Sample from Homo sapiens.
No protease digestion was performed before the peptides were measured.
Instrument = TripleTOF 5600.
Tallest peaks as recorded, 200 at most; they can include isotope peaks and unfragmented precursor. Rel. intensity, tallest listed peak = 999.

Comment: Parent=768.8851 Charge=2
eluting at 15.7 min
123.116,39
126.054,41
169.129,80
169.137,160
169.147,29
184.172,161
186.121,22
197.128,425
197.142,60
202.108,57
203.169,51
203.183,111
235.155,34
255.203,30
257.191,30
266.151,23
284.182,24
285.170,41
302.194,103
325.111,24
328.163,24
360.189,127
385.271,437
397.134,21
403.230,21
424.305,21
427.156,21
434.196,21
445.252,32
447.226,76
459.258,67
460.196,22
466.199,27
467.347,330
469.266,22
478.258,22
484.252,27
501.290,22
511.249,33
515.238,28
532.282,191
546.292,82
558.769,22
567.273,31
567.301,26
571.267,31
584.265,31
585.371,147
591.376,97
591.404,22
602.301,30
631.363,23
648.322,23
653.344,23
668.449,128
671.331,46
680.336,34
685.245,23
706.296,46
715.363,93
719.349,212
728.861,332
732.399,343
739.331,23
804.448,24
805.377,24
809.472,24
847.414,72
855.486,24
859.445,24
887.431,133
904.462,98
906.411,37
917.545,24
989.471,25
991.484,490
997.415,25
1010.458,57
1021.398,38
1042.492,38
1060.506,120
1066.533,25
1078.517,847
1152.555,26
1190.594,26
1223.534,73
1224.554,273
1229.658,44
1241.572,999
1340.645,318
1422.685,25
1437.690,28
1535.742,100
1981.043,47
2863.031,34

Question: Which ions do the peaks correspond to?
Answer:
445.252 y4+
532.282 y5+ +S
631.363 y6+ +V
732.399 y7+ +T
847.414 y8+ +D
904.462 y9+ +G
991.484 y10+ +S
1078.517 y11+ +S
1241.572 y12+ +Y
1340.645 y13+ +V
1437.690 y14+ +P
719.349 y14++
197.128 b2+ +VP
459.258 b4+ +VY
546.292 b5+ +S
805.377 b8+ +SGD
906.411 b9+ +T
715.363 y7-NH3+
887.431 y9-NH3+
1060.506 y11-H2O+
1223.534 y12-H2O+
1224.554 y12-NH3+
169.137 a2+
360.189 PVY internal
447.226 PVYS internal

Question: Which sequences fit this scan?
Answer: {"VPVYSSGDTVSGRVN": 0.99}

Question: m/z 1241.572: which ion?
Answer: m/z 1241.572 = y12+; the last 12 residues (YSSGDTVSGRVN), charge 1+.